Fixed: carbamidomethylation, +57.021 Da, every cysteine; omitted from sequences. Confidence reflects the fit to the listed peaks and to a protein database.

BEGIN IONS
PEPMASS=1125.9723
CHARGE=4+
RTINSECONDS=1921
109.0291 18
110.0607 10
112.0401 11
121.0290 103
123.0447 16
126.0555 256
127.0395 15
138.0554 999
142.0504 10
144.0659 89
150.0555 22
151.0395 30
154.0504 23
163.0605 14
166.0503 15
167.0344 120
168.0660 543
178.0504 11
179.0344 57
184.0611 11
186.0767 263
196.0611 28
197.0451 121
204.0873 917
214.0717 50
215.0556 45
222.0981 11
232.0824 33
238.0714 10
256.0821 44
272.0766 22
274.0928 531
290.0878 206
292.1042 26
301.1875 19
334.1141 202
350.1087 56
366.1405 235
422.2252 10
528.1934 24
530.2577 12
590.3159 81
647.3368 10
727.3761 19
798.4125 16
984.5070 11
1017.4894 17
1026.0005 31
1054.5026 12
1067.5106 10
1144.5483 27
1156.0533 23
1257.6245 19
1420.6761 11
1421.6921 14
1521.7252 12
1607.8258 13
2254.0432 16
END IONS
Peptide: SSLN(HexNAc6Hex4NeuAc2)QTYICSVAHPASSTK isolated at M+1, fairly high
Explained intensity: 70% | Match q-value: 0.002 | Precursor neutral mass: 4499.860 Da (M+1 peak) | Stretches of unproven order: S1-Q5, S10-V11, P14-A15, S16-K19
Labelled peaks:
oxonium HexNAc fragment	138.0554
oxonium HexNAc	204.0873
oxonium HexNAc-2H2O	168.0660
oxonium NeuAc-H2O	274.0928
oxonium HexNAc-H2O	186.0767
oxonium HexHexNAc	366.1405
oxonium HexNAc fragment	144.0659
y6	590.3159
Y0++	1026.0005
y11	1144.5483
oxonium NeuAc	292.1042
oxonium Hex2HexNAc	528.1934
y12	1257.6245
y7	727.3761
y8	798.4125
Y1	2254.0432
b5	530.2577
y14	1521.7252
y13	1420.6761
y10	984.5070
y4	422.2252

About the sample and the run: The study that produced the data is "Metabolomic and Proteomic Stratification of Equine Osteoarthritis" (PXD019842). Sample: Equus caballus. Experimental condition: material: synovial fluid; extract: native (no depletion). For digestion, trypsin was used. Run on Q Exactive.